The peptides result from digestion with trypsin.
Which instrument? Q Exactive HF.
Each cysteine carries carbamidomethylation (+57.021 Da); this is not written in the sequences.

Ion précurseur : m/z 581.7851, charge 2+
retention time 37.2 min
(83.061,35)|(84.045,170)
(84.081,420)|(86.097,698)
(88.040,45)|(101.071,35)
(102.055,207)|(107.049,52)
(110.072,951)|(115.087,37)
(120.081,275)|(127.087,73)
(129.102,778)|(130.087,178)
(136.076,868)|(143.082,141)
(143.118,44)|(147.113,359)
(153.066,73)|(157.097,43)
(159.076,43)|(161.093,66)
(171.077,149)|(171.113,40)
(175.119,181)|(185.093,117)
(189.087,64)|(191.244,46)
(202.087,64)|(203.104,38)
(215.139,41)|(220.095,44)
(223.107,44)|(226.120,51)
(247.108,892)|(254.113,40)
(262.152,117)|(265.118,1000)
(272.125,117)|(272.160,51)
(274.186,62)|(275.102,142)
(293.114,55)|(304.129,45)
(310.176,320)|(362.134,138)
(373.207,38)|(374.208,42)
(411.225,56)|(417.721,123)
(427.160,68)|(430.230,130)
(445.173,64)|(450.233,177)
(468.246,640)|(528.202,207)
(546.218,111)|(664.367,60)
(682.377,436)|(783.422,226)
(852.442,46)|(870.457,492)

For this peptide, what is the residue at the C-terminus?
Lysine, i.e. K.

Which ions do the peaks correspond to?
ion	m/z
imm(E-H2O)	84.045
imm(K-NH3)	84.081
imm(L/I)	86.097
a1+	102.055
y1-H2O+	129.102
y1-NH3+	130.087
imm(Y)	136.076
IG-CO internal	143.118
y1+	147.113
GT internal	159.076
ST-CO internal	161.093
ST-H2O internal	171.077
IG internal	171.113
TT-H2O internal	185.093
ST internal	189.087
TT internal	203.104
TI internal	215.139
a2+	265.118
TIG internal	272.160
b2-H2O+	275.102
b2+	293.114
y2+	310.176
b3-H2O+	362.134
TTIG internal	373.207
y3+	411.225
y4-H2O+	450.233
y4+	468.246
y6-H2O+	664.367
y6+	682.377
y7+	783.422
y8-H2O+	852.442
y8+	870.457

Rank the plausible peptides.
  EYSTTIGTYK | secure, 99%

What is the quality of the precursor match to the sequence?
The expected m/z is 581.7850, making the error +0.2 ppm.

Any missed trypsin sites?
None.

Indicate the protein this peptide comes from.
DUF885 domain-containing protein (DPMN_139419, A0A9D4G8J4), residues 611 to 620.

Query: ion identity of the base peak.
At m/z 265.118 the ion is a2+, which denotes the first 2 residues (EY), charge 1+, minus CO.